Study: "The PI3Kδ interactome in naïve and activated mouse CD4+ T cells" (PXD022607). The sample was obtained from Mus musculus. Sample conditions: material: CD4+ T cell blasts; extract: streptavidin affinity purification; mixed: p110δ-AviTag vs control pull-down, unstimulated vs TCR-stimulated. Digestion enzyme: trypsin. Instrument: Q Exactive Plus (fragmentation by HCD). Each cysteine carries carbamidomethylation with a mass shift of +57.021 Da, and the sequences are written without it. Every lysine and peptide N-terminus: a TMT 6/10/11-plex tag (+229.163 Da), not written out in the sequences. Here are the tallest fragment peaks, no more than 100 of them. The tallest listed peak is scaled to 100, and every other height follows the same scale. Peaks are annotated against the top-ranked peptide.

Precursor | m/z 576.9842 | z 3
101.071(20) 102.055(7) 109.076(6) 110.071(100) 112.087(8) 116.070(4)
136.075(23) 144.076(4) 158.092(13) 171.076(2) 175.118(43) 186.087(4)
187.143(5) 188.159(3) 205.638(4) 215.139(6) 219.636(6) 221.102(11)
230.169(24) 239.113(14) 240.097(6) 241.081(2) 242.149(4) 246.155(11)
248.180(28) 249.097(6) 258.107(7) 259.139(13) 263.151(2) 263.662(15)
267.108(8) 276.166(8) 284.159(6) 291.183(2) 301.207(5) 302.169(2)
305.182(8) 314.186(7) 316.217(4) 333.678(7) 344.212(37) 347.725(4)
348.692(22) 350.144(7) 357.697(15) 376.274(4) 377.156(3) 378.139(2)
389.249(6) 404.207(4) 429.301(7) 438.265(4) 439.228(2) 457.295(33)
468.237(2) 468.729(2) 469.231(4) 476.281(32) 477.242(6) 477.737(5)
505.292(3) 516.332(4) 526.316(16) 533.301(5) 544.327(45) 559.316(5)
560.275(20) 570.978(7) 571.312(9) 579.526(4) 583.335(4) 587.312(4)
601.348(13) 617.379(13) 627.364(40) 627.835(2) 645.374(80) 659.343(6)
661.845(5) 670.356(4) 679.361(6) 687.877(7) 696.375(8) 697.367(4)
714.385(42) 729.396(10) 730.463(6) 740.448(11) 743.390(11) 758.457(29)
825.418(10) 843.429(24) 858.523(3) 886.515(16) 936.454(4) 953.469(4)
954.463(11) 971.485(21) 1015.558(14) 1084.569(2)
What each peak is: H immonium = 110.071; b4 = 645.374; b3 = 544.327; y1 = 175.118; y6 = 714.385; b4-H2O = 627.364; b1 = 344.212; b2 = 457.295; y4 = 476.281; b5 = 758.457; y7 = 843.429; tag ion = 230.169; y6-H2O^2 = 348.692; y8 = 971.485; Q immonium = 101.071; b6 = 886.515; b3-H2O = 526.316; y6^2 = 357.697; HT internal = 239.113; b7 = 1015.558; a4 = 617.379; y1-NH3 = 158.092; y2-NH3 = 259.139; b5-H2O = 740.448; HT-H2O internal = 221.102; y8-NH3 = 954.463; y7-H2O = 825.418; precursor-NH3^3 = 571.312; EH internal = 267.108; y2 = 276.166; y6-H2O = 696.375; R-NH3 immonium = 112.087; E immonium = 102.055; a2 = 429.301; precursor-H2O^3 = 570.978; QE internal = 258.107; y3 = 389.249; EH-H2O internal = 249.097; a5 = 730.463; y8-H2O^2 = 477.242; TI internal = 215.139; LST-H2O internal = 284.159; QE-H2O internal = 240.097; y5-H2O = 559.316; TI-CO internal = 187.143; y8-NH3^2 = 477.737; b10-H2O^2 = 661.845; y8-H2O = 953.469; IQ internal = 242.149; a3 = 516.332; a1 = 316.217; a6 = 858.523; HTSL internal = 439.228; y9 = 1084.569; LST internal = 302.169
Call: NLSTIQEHTSLTR (prob. 99%)
Formula: C70[13C]4H126N21[15N]O25
Theoretical neutral mass: 1727.9369 Da
Error: -3.5 ppm
Intensity explained: 76%
Backbone bonds with an ion: 11 of 12
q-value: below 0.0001
Precursor neutral mass: 1727.931 Da
Order not shown by the fragments: H8-T9